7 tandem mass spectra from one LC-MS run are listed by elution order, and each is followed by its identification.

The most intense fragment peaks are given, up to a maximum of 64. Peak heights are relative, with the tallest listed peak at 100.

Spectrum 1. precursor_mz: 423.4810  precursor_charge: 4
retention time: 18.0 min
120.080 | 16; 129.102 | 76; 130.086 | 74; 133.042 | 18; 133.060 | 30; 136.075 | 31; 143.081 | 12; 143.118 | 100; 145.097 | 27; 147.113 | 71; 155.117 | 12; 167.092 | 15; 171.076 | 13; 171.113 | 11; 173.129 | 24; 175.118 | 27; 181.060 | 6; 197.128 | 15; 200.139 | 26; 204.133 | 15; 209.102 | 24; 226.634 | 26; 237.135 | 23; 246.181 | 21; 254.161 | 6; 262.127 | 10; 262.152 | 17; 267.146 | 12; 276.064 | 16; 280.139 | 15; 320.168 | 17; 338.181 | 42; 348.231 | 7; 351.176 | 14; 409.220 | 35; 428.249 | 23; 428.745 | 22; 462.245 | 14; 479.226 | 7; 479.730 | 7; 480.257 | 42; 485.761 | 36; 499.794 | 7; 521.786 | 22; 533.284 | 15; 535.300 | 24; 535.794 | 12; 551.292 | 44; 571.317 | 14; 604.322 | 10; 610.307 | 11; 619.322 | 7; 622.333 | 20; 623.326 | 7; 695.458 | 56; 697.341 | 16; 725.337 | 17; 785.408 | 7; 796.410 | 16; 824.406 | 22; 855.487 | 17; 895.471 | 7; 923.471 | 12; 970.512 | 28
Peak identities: y1 +K at 147.113 | y2 +V at 246.181 | y3++ +V at 173.129 | y5+++ +RP at 200.139 | y6 +P at 695.458 | y6++ at 348.231 | y7 +C[Carbamidomethyl] at 855.487 | y7++ at 428.249 | y8 +D at 970.512 | y8++ at 485.761 | y9++ +V at 535.300 | b3 +TVH at 338.181 | b4 +A at 409.220 | b5 +A at 480.257 | b6 +A at 551.292 | b7 +A at 622.333 | y1-H2O at 129.102 | y1-NH3 at 130.086 | b3-H2O at 320.168 | b5-H2O at 462.245 | b6-H2O at 533.284 | b6-H2O++ at 267.146 | b7-H2O at 604.322 | int AA at 143.081 | int AV-CO at 143.118 | int AV at 171.113 | int PV at 197.128 | int HA at 209.102 | int VH at 237.135 | int PR at 254.161 | int DC[Carbamidomethyl] at 276.064 | int HAA at 280.139 | int HAAA at 351.176 | immonium C(cam) at 133.042
Candidate peptides:
1. TVHAAAAVDC[Carbamidomethyl]PRPVVK | 99%
Chemical formula: C73H123N23O21S; Precursor mass error: -2.1 ppm; Bond coverage: 12 of 15; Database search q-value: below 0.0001; Observed mass: 1689.895 Da

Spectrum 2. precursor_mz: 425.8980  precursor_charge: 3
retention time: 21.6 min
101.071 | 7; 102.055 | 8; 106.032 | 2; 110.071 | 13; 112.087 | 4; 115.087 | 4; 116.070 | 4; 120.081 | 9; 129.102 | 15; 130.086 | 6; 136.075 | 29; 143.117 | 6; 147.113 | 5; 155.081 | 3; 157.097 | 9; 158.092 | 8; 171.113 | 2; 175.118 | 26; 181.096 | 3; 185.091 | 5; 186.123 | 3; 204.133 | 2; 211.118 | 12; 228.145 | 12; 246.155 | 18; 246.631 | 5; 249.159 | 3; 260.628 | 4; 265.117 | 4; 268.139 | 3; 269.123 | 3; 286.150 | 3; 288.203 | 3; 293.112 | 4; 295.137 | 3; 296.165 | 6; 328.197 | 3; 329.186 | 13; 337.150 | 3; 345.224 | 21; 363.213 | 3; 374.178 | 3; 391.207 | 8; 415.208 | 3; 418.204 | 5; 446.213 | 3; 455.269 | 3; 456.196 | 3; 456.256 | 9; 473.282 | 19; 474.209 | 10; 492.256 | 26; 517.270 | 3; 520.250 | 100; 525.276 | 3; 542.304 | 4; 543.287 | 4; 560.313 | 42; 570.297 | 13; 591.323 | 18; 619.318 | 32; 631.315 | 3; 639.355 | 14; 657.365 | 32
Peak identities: y1 +R at 175.118 | y2 +I at 288.203 | y3 +G at 345.224 | y4 +Q at 473.282 | y5 +S at 560.313 | y6 +P at 657.365 | y6++ at 329.186 | b2 +AR at 228.145 | b3 +Y at 391.207 | b4 +E at 520.250 | b4++ at 260.628 | b5 +V at 619.318 | y1-NH3 at 158.092 | y3-NH3 at 328.197 | y4-H2O at 455.269 | y4-NH3 at 456.256 | y5-H2O at 542.304 | y5-NH3 at 543.287 | y6-H2O at 639.355 | b2-NH3 at 211.118 | b3-NH3 at 374.178 | a3 at 363.213 | a4 at 492.256 | a5 at 591.323 | int GI-CO at 143.117 | int PS-CO at 157.097 | int GI at 171.113 | int PS at 185.091 | int YE-CO at 265.117 | int YE at 293.112 | immonium Q at 101.071 | immonium E at 102.055 | immonium R-NH3 at 112.087 | immonium Y at 136.075
Candidate peptides:
1. ARYEVPSQGIR | 99%
Chemical formula: C55H90N18O17; Precursor mass error: -0.8 ppm; Bond coverage: 9 of 10; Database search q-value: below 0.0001; Observed mass: 1274.672 Da

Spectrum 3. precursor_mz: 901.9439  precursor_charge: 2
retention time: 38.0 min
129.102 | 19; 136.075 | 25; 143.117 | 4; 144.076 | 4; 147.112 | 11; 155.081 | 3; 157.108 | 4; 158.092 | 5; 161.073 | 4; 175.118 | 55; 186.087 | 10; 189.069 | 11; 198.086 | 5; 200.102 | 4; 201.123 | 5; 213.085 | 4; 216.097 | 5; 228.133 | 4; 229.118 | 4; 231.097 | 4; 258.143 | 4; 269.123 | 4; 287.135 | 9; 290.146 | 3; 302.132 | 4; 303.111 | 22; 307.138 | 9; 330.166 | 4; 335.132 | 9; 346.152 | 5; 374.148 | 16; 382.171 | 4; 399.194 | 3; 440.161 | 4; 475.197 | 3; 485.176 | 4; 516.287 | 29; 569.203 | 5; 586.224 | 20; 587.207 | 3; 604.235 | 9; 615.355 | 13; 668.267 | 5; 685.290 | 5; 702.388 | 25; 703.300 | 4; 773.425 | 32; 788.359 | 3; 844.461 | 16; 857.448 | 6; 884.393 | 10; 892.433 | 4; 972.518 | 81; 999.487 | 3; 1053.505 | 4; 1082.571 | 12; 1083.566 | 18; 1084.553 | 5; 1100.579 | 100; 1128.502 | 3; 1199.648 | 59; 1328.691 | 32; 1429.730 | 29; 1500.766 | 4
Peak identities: y1 +R at 175.118 | y5 at 516.287 | y6 +V at 615.355 | y7 +S at 702.388 | y8 +A at 773.425 | y9 +A at 844.461 | y11 +AG at 972.518 | y12 +Q at 1100.579 | y13 +V at 1199.648 | y14 +E at 1328.691 | y15 +T at 1429.730 | y16 +A at 1500.766 | b2 +GM at 189.069 | b3 +N at 303.111 | b4 +A at 374.148 | b5 +T at 475.197 | b6 +E at 604.235 | b7 +V at 703.300 | y1-H2O at 157.108 | y1-NH3 at 158.092 | y12-H2O at 1082.571 | b6-H2O at 586.224 | b6-NH3 at 587.207 | b7-H2O at 685.290 | b9-H2O at 884.393 | a2 at 161.073 | a4 at 346.152 | int NA at 186.087 | int QA at 200.102 | int EV-CO at 201.123 | int TE-H2O at 213.085 | int VQ at 228.133 | int EV at 229.118 | int TE at 231.097 | int ASV at 258.143 | int NAT-H2O at 269.123 | int NAT at 287.135 | int ATE at 302.132 | int TEV at 330.166
Candidate peptides:
1. GMNATEVQAGAASVGANVR | 99%
Chemical formula: C72H123N25O27S; Precursor mass error: -0.5 ppm; Bond coverage: 13 of 18; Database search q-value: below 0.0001; Observed mass: 1801.873 Da

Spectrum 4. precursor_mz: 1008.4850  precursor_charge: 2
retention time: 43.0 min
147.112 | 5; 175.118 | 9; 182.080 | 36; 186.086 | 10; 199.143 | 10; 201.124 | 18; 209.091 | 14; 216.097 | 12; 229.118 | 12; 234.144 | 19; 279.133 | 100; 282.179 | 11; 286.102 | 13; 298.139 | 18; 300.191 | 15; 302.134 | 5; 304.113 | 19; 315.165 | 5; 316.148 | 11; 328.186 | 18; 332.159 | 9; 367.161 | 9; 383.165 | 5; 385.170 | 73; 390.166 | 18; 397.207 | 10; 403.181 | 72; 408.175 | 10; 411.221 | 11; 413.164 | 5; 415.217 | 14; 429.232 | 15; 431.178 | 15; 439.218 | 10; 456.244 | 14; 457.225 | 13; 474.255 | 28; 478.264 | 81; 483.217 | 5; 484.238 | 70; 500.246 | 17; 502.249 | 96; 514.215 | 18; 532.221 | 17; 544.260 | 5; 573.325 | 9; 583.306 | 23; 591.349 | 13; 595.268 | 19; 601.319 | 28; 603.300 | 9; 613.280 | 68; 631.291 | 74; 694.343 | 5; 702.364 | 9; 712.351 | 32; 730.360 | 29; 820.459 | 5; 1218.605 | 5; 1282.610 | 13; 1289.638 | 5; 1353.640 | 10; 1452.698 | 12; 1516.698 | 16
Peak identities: y1 +K at 147.112 | y2 +S at 234.144 | y4 +PF at 478.264 | y5 +L at 591.349 | y8 +GAT at 820.459 | y12 at 1282.610 | y13 +A at 1353.640 | y14 +Y at 1516.698 | b2 +AN at 186.086 | b5 +TNV at 500.246 | y12-CH4SO at 1218.605 | y13-CH4SO at 1289.638 | y14-CH4SO at 1452.698 | b4-H2O at 383.165 | b5-NH3 at 483.217
Candidate peptides:
1. ANTNVYANM[Oxidation]NSGATLPFSK | 90%
Chemical formula: C86H134N24O30S; Precursor mass error: +6.7 ppm; Bond coverage: 9 of 18; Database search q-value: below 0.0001; Observed mass: 2014.955 Da

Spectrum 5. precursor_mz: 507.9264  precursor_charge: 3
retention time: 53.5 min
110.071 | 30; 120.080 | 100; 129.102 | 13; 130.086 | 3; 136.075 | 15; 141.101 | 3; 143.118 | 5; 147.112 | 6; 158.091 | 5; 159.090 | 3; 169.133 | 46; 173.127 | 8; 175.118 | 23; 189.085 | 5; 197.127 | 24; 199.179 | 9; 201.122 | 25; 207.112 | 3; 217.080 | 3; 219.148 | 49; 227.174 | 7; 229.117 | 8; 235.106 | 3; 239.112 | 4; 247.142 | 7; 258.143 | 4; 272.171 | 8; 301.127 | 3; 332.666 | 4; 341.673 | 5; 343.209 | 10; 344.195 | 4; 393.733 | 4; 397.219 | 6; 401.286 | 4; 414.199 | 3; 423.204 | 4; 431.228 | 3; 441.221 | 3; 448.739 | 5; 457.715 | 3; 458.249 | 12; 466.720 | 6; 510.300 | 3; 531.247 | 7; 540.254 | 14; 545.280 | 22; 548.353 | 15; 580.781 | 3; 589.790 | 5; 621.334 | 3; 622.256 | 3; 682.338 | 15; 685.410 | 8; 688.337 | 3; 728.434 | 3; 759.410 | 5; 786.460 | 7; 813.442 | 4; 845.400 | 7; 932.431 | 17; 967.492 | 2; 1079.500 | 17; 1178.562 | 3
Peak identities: y1 +R at 175.118 | y3 +PW at 458.249 | y4 +S at 545.280 | y5 +H at 682.338 | y5++ at 341.673 | y6 +Y at 845.400 | y6++ at 423.204 | y7 +S at 932.431 | y7++ at 466.720 | y8 +F at 1079.500 | y8++ at 540.254 | y9 +V at 1178.562 | y9++ at 589.790 | b2 +FV at 247.142 | b3 +P at 344.195 | y1-NH3 at 158.091 | y3-NH3 at 441.221 | y5-H2O++ at 332.666 | y6-H2O++ at 414.199 | y7-H2O++ at 457.715 | y8-H2O++ at 531.247 | y9-H2O++ at 580.781 | a2 at 219.148 | int VP-CO at 169.133 | int VP at 197.127 | int FS-CO at 207.112 | int FS at 235.106 | int YH at 301.127 | int PVFS at 431.228 | immonium H at 110.071 | immonium F at 120.080 | immonium Y at 136.075 | immonium W at 159.090
Candidate peptides:
1. FVPVFSYHSPWR | 99%
Chemical formula: C76H100N18O16; Precursor mass error: +0.6 ppm; Bond coverage: 9 of 11; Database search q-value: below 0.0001; Observed mass: 1520.757 Da

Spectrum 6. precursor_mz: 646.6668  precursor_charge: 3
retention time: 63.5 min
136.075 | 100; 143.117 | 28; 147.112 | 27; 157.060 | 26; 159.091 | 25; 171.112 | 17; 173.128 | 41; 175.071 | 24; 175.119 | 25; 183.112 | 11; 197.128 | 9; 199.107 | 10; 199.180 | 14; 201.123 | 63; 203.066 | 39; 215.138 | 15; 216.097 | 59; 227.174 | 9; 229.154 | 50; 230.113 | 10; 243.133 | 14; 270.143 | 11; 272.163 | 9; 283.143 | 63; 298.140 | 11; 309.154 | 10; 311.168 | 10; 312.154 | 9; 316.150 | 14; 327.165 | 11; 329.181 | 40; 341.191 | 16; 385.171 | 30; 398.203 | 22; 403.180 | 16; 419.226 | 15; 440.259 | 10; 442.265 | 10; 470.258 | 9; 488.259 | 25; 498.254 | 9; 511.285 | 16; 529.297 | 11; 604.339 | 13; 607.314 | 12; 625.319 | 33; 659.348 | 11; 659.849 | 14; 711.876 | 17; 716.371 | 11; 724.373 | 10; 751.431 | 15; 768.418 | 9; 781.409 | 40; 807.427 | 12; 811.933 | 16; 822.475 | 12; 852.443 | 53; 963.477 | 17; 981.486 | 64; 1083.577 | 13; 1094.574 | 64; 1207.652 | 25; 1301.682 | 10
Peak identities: y1 +K at 147.112 | y6 at 751.431 | y7 +A at 822.475 | y9 +NF at 1083.577 | y11 +AF at 1301.682 | y10-NH3++ at 607.314 | a2 at 283.143 | immonium Y at 136.075
Candidate peptides:
1. YFPTQAFNFAFKDTIK | 90%
Chemical formula: C95H132N20O24; Precursor mass error: +3.2 ppm; Bond coverage: 5 of 15; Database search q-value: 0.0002; Observed mass: 1936.979 Da

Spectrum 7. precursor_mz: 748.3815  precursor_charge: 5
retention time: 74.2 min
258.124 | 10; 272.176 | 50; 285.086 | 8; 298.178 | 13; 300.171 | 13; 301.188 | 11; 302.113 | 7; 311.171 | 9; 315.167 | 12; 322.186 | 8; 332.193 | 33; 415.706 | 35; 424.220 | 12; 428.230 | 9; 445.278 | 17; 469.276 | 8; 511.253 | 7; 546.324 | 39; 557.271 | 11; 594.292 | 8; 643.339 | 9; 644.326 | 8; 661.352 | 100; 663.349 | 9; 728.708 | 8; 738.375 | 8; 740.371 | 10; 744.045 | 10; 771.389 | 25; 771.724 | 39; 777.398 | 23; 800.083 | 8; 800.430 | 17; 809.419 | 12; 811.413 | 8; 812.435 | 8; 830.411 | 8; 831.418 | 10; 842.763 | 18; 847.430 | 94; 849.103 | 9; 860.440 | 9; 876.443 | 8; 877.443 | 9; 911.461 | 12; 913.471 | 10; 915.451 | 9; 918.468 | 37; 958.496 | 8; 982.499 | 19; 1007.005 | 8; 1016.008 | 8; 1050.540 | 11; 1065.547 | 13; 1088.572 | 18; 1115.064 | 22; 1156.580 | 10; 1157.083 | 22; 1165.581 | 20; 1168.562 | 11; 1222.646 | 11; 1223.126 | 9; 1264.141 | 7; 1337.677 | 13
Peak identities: y3 +NAK at 332.193 | y4 +L at 445.278 | y5 +T at 546.324 | y6 +D at 661.352 | y7 +W at 847.430 | y7++ at 424.220 | y8 +A at 918.468 | y9 +F at 1065.547 | b2 +WI at 300.171 | b3 +Q at 428.230 | b4 +E at 557.271 | b7 +LKD at 913.471 | b18++ at 1050.540 | b19++ +E at 1115.064 | b20++ +T at 1165.581 | b20+++ at 777.398 | y3-NH3 at 315.167 | y6-H2O at 643.339 | y6-NH3 at 644.326 | y7-NH3 at 830.411 | y7-NH3++ at 415.706 | b20-H2O++ at 1156.580 | b20-NH3++ at 1157.083 | b22-NH3++ at 1264.141 | a2 at 272.176 | int AW at 258.124 | int WD at 302.113 | int PVN at 311.171 | int PVNAE at 511.253
Candidate peptides:
1. WIQELKDKFESEGKPVNAETITEFAWDTLNAK | 90%
Chemical formula: C170H257N41O54; Precursor mass error: +2.3 ppm; Bond coverage: 14 of 31; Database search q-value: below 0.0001; Observed mass: 3736.871 Da

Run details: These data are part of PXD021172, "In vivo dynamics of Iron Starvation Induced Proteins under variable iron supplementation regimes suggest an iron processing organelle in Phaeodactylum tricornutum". Organism of origin: Phaeodactylum tricornutum. Conditions of this sample: material: cells. Digestion protease: trypsin. The experiment used Q Exactive Plus as its mass spectrometer.